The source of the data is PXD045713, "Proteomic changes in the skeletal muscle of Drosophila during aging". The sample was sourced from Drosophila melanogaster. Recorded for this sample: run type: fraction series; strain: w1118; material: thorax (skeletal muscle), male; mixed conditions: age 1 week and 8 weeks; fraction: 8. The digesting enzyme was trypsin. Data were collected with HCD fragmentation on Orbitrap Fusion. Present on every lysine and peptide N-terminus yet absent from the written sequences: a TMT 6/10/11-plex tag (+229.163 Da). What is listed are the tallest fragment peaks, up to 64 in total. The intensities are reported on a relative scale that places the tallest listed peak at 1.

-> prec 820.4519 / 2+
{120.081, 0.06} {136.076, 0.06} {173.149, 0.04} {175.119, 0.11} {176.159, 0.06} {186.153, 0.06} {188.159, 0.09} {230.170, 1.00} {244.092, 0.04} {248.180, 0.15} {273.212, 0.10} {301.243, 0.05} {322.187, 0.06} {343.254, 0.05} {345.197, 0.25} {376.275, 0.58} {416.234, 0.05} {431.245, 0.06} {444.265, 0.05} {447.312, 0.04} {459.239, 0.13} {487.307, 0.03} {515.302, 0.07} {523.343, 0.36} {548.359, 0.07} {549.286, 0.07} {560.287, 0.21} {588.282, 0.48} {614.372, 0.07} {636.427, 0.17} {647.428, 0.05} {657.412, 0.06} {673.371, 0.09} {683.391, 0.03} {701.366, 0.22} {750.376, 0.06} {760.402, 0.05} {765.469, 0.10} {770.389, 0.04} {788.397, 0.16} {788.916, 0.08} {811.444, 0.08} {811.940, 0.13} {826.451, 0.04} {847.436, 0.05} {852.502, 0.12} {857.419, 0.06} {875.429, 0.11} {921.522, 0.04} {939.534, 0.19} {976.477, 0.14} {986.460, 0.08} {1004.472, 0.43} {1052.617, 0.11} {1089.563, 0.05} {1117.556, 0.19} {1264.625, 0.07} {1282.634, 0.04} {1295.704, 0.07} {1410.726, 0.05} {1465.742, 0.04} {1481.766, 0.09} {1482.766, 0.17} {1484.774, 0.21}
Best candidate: DNELSSEIFK (confidence 99%)
Formula: C67[13C]8H120N14[15N]2O24
Precursor error: +1.3 ppm
Share of listed intensity explained: 73%
Observed mass: 1638.889 Da
Residues whose order the peaks leave open: none
Matched peaks:
120.081  immonium F
230.170  tag ion
244.092  internal NE
345.197  b1
376.275  y1
431.245  a2
459.239  b2
523.343  y2
560.287  a3
588.282  b3
636.427  y3
673.371  a4
701.366  b4
760.402  a5
765.469  y4
770.389  b5-H2O
788.397  b5
811.444  precursor-H2O(2+)
811.940  precursor-NH3(2+)
847.436  a6
852.502  y5
857.419  b6-H2O
875.429  b6
921.522  y6-H2O
939.534  y6
976.477  a7
986.460  b7-H2O
1004.472  b7
1052.617  y7
1089.563  a8
1117.556  b8
1264.625  b9
1295.704  y9